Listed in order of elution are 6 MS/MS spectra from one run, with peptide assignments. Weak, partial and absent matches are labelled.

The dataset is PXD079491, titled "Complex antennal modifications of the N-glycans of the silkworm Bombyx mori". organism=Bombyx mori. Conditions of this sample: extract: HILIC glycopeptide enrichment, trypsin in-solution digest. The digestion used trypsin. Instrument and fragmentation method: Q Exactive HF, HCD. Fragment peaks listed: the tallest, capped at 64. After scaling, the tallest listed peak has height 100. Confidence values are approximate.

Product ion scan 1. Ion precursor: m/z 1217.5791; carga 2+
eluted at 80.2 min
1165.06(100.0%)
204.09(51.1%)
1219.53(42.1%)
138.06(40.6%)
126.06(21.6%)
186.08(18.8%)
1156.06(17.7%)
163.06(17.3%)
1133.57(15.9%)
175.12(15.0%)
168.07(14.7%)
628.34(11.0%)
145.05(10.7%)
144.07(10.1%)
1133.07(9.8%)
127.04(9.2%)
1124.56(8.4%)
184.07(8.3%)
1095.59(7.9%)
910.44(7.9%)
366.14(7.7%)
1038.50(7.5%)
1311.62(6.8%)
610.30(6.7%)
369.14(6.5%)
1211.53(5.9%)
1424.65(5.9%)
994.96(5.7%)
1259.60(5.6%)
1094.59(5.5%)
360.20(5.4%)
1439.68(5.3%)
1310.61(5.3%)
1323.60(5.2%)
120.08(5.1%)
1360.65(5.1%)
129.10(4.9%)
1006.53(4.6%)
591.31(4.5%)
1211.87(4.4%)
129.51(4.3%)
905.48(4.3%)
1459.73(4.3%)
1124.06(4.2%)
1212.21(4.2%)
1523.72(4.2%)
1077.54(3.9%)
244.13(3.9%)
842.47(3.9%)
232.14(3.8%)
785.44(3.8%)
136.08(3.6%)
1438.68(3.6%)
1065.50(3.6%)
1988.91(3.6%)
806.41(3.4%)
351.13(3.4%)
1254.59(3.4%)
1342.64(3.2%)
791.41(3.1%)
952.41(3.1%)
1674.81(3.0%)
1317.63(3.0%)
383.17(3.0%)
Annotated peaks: none
Peptide: unknown

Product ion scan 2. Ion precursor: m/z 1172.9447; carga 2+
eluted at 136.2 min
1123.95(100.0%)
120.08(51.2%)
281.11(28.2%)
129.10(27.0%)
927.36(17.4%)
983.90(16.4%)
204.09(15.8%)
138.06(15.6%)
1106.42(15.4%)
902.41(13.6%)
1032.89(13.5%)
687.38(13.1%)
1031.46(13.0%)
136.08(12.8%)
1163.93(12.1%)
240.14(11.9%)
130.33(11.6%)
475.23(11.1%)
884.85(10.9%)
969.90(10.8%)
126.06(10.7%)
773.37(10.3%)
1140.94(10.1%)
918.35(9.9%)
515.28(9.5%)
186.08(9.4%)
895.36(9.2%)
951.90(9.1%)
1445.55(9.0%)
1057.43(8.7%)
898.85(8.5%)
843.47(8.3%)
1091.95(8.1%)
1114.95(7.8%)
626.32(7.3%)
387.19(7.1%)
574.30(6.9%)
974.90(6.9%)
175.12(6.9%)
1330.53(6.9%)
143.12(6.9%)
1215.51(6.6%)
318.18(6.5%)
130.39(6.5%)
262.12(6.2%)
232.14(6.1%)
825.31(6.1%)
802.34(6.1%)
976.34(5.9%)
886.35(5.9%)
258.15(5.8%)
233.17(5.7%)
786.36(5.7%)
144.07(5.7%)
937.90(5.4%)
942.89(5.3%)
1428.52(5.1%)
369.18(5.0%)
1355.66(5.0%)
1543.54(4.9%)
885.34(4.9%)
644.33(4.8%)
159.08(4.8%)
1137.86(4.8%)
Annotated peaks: y2 at 281.11, y7 at 802.34, b2 at 258.15, b3 at 387.19, b4 at 515.28, b5 at 644.33, b6 at 773.37, b7 at 902.41, b8 at 1031.46, b11 at 1428.52, b12 at 1543.54, b16^2+ at 976.34, b17^2+ at 1032.89, b18^2+ at 1106.42, b2-18 at 240.14, b3-18 at 369.18, b5-18 at 626.32, b10-98 at 1215.51, b11-98 at 1330.53, b12-98 at 1445.55, b14-98^2+ at 825.31, b15-98^2+ at 898.85, b16-98^2+ at 927.36, b17-98^2+ at 983.90, b18-98^2+ at 1057.43, prec-98^2+ at 1123.95, prec-64^2+ at 1140.94, prec-18^2+ at 1163.93, int. GFG at 262.12, int. FGL at 318.18, Imm-F at 120.08
Peptide: KEEKEEEES[Phospho]DDDM[Oxidation]GFGLFD [98%]

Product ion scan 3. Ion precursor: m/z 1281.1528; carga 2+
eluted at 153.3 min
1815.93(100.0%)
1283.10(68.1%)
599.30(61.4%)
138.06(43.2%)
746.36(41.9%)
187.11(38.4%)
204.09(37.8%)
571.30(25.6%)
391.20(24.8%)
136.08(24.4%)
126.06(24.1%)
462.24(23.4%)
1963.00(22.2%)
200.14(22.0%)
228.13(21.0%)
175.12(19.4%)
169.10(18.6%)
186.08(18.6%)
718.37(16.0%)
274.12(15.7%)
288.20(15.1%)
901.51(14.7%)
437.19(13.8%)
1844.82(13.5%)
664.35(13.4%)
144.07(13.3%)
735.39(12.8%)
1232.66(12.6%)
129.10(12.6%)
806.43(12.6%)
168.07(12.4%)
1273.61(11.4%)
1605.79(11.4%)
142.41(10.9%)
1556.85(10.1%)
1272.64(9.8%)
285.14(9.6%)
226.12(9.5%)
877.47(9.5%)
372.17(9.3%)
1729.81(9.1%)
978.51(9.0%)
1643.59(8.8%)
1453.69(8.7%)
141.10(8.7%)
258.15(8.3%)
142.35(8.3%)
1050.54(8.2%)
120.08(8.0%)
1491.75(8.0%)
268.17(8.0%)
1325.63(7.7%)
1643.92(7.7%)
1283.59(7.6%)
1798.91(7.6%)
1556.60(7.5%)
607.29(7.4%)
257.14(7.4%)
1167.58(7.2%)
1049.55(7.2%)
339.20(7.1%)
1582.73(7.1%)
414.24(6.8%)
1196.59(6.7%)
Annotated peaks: y1 at 175.12, y2 at 288.20, y8 at 901.51, y11 at 1232.66, y13 at 1491.75, y14 at 1605.79, y16 at 1815.93, y17 at 1963.00, y18^2+ at 1050.54, y20^2+ at 1167.58, b2 at 228.13, b3 at 391.20, b4 at 462.24, b5 at 599.30, b6 at 746.36, y16-17 at 1798.91, a2 at 200.14, a5 at 571.30, a6 at 718.37, prec-17^2+ at 1272.64, int. HF-28 at 257.14, int. HF at 285.14, int. YAH at 372.17, Imm-F at 120.08, Imm-Y at 136.08
Peptide: [Carbamidomethyl]-AVYAHFPINC[Carbamidomethyl]VTTEGNSIIEIR [70%]

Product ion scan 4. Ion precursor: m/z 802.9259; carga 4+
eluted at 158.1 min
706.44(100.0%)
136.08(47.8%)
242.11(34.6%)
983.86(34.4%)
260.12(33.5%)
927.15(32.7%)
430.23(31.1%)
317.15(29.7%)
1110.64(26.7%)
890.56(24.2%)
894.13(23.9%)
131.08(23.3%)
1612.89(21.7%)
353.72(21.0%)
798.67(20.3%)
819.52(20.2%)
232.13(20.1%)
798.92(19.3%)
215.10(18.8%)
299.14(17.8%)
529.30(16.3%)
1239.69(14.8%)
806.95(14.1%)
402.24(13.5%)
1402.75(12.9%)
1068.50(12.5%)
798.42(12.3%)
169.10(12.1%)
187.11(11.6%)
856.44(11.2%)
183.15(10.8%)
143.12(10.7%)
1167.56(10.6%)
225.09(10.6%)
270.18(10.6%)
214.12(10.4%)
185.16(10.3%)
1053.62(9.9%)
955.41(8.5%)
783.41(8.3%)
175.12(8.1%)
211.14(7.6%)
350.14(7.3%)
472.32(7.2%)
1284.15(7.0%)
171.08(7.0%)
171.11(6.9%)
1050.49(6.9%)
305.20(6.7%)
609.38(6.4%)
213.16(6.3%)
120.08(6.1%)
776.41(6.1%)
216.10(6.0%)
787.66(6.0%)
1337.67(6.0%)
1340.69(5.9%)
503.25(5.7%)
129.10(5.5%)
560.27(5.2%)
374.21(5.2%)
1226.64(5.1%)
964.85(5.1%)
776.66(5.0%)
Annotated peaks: y1 at 175.12, y4 at 472.32, y5 at 609.38, y5^2+ at 305.20, y6 at 706.44, y6^2+ at 353.72, y7 at 819.52, y8 at 890.56, y9 at 1053.62, y10 at 1110.64, y11 at 1239.69, y12 at 1402.75, y14 at 1612.89, y14^2+ at 806.95, y23^2+ at 1226.64, y24^2+ at 1284.15, y24^3+ at 856.44, y25^2+ at 1340.69, y25^3+ at 894.13, y26^3+ at 927.15, y27^3+ at 964.85, y28^3+ at 983.86, b2 at 260.12, b3 at 317.15, b4 at 430.23, b5 at 529.30, b2-18 at 242.11, b3-18 at 299.14, a1 at 131.08, a2 at 232.13, a4 at 402.24, prec-18^4+ at 798.42, prec-17^4+ at 798.67, int. GI-28 at 143.12, int. VS-18 at 169.10, int. GI at 171.11, int. PI-28 at 183.15, int. IV-28 at 185.16, int. VS at 187.11, int. PI at 211.14, int. IV at 213.16, int. GIV at 270.18, int. YEG at 350.14, int. PIY at 374.21, int. PIYE at 503.25, int. PIYEG at 560.27, Imm-Y at 136.08, prec-17^4+ iso1 at 798.92
Peptide: [Carbamidomethyl]-TTGIVLDSGDGVSHTVPIYEGYALPHAILR [70%]

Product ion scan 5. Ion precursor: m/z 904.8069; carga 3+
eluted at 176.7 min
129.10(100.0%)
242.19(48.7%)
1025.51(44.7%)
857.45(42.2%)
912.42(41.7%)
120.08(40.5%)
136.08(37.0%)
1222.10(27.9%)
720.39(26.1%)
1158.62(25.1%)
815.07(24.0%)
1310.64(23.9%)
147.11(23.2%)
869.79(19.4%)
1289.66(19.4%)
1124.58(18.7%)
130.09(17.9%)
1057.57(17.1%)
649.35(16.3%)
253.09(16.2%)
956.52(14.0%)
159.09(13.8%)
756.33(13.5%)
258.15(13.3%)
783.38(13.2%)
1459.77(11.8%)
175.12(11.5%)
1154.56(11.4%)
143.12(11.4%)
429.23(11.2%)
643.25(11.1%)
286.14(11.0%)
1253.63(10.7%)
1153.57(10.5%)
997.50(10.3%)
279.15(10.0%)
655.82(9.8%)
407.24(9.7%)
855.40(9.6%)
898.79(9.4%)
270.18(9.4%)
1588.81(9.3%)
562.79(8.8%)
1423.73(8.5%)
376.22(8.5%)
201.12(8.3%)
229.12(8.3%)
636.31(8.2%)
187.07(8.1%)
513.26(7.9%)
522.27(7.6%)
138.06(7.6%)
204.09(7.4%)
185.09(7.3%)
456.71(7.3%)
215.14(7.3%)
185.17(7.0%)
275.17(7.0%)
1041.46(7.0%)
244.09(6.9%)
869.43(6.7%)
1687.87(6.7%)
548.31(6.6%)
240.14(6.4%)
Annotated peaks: y1 at 147.11, y2 at 275.17, y3 at 376.22, y5 at 548.31, y6 at 649.35, y7 at 720.39, y8 at 857.45, y8^2+ at 429.23, y9 at 956.52, y10 at 1057.57, y11 at 1158.62, y12 at 1289.66, y14 at 1459.77, y15 at 1588.81, y16 at 1687.87, y21^2+ at 1153.57, y22^2+ at 1222.10, y22^3+ at 815.07, b2 at 270.18, b3 at 407.24, b4 at 522.27, b5 at 636.31, b6 at 783.38, b7 at 912.42, b7^2+ at 456.71, b8 at 1025.51, b8^2+ at 513.26, b9 at 1124.58, b9^2+ at 562.79, b10 at 1253.63, b11 at 1310.64, b11^2+ at 655.82, b12 at 1423.73, y1-17 at 130.09, y2-17 at 258.15, a1 at 129.10, a2 at 242.19, prec-18^3+ at 898.79, int. EG at 187.07, int. TV at 201.12, int. VE at 229.12, int. HD at 253.09, int. VEG at 286.14, Imm-F at 120.08
Peptide: [Carbamidomethyl]-VIHDNFEIVEGLMTTVHATTATQK [65%]

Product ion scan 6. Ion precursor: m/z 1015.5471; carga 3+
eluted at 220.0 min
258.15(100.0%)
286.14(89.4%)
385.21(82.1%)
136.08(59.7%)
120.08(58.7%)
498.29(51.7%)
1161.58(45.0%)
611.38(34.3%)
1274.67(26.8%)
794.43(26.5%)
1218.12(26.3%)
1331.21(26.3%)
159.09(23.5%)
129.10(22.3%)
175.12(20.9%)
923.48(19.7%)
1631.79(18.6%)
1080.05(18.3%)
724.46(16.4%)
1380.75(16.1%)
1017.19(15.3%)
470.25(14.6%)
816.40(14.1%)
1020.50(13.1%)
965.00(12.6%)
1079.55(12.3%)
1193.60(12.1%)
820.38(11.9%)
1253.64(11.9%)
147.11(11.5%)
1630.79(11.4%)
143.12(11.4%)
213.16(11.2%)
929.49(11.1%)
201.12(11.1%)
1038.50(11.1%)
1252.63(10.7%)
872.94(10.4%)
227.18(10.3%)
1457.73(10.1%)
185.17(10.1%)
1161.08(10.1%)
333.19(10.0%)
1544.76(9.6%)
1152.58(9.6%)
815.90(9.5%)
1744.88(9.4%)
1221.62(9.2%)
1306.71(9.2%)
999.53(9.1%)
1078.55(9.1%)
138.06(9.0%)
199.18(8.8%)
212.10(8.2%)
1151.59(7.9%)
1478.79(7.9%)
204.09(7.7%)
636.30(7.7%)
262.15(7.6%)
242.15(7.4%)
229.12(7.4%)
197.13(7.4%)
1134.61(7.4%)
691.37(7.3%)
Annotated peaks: y1 at 175.12, y2 at 262.15, y3 at 333.19, y4 at 470.25, y7 at 794.43, y8 at 923.48, y9 at 1038.50, y10 at 1151.59, y11 at 1252.63, y15 at 1630.79, y15^2+ at 815.90, y20^2+ at 1079.55, y21^2+ at 1161.08, b2 at 286.14, b3 at 385.21, b4 at 498.29, b5 at 611.38, b6 at 724.46, y9-18 at 1020.50, a2 at 258.15, int. LV-28 at 185.17, int. IL-28 at 199.18, int. LS at 201.12, int. LV at 213.16, int. IL at 227.18, int. LD at 229.12, Imm-F at 120.08, Imm-Y at 136.08, y15^2+ iso1 at 816.40, y20^2+ iso1 at 1080.05, y10 iso1 at 1152.58, y11 iso1 at 1253.64, y15 iso1 at 1631.79
Peptide: [Carbamidomethyl]-DLVILLYETALLSSGFTLDEPQVHASR [70%]